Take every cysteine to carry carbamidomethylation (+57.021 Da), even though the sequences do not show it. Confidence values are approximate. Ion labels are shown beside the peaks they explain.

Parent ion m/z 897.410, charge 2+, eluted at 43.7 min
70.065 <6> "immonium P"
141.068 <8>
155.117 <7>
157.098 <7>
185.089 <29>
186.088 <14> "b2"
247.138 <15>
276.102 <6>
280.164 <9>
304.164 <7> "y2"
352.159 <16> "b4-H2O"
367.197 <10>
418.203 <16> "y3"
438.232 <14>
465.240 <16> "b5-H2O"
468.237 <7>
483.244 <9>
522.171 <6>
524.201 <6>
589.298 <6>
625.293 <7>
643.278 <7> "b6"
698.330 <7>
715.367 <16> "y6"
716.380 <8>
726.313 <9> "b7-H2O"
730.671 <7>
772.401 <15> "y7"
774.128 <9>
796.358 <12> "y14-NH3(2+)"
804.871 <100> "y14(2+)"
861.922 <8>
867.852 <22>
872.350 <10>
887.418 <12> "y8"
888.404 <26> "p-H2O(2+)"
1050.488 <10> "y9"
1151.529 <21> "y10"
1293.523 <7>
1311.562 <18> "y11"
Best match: ANPSICTYDGPSINER [0.99]
Molecular formula: C74H116N22O28S
Intensity explained: 59%
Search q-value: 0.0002
Protein match: Stilbene synthase 6 (STS6, A0A1B2LQT2)
Location: 85-100
Neutral mass: 1792.805 Da

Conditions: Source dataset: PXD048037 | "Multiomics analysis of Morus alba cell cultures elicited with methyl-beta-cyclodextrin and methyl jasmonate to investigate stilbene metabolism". Species: Morus alba. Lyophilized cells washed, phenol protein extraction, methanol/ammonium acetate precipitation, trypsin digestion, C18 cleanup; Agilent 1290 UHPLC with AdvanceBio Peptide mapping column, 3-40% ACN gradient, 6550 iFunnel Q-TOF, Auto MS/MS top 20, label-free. The digestion used trypsin. Spectra were acquired by CID fragmentation; the instrument was 6550 iFunnel Q-TOF LC/MS.